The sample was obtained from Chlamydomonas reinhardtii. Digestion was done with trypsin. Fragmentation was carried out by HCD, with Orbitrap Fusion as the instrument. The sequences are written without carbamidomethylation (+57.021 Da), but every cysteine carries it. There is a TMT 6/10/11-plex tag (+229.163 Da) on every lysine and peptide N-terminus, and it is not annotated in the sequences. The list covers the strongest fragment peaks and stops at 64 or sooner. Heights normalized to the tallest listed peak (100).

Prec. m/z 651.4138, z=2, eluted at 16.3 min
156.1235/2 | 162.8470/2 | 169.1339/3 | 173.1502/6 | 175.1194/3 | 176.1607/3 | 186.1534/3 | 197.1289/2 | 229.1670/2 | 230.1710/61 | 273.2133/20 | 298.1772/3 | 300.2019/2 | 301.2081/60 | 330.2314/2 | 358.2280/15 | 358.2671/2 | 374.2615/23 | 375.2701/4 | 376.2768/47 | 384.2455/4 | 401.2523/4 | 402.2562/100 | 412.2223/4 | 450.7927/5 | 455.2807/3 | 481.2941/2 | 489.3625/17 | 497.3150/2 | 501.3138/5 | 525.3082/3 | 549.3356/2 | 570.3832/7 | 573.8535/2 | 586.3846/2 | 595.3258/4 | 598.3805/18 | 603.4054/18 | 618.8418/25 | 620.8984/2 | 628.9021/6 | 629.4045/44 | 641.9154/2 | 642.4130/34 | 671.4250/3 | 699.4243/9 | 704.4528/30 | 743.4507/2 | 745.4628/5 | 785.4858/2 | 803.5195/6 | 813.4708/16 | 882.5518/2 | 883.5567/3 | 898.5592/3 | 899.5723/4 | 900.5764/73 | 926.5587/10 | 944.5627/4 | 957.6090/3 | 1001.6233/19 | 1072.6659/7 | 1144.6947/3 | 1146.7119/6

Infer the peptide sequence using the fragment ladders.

The precursor ion (m/z 651.4138, charge 2+) has a neutral mass of 1300.813 Da.

The y ions, taken from the C-terminus, build up from water plus a proton (19.018):
y1 376.2768: +357.2590 = K(+229.16)
y2 489.3625: +113.0857 = L/I
y3 603.4054: +114.0429 = N
y4 704.4528: +101.0474 = T
y5 803.5195: +99.0667 = V
y6 900.5764: +97.0569 = P
y7 1001.6233: +101.0469 = T
From: last y ion; to: whole peptide (MH+); difference: 300.20 = A with the terminal +229.16

b ions read from the N-terminal end; the starting point is a proton (1.007):
b1 301.2081: +300.2008 = A with the terminal +229.16
b2 402.2562: +101.0481 = T
b4 598.3805: +196.1243 = a gap (could be P + V, in either order)
b5 699.4243: +101.0438 = T
b6 813.4708: +114.0465 = N
b7 926.5587: +113.0879 = L/I
Gap between the last b ion and the whole peptide (MH+, less water): 357.25 = K(+229.16)

The matched sequence, ATPVTNIK, has a theoretical mass of 1300.812 Da. Caveat: nothing in these steps tells L from I.

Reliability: 99%
Fragment assignments: [(169.13, "int PV-CO"), (197.13, "int PV"), (230.17, "cleaved tag"), (273.21, "a1"), (298.18, "int TPV"), (301.21, "b1"), (358.27, "y1-H2O"), (374.26, "a2"), (376.28, "y1"), (384.25, "b2-H2O"), (402.26, "b2"), (412.22, "int PVTN"), (450.79, "y6++"), (481.29, "b3-H2O"), (489.36, "y2"), (501.31, "y7++"), (525.31, "int PVTNI"), (570.38, "a4"), (586.38, "y3-NH3"), (598.38, "b4"), (603.41, "y3"), (642.41, "precursor-H2O++"), (699.42, "b5"), (704.45, "y4"), (803.52, "y5"), (813.47, "b6"), (883.56, "y6-NH3"), (898.56, "a7"), (900.58, "y6"), (926.56, "b7"), (1001.62, "y7")]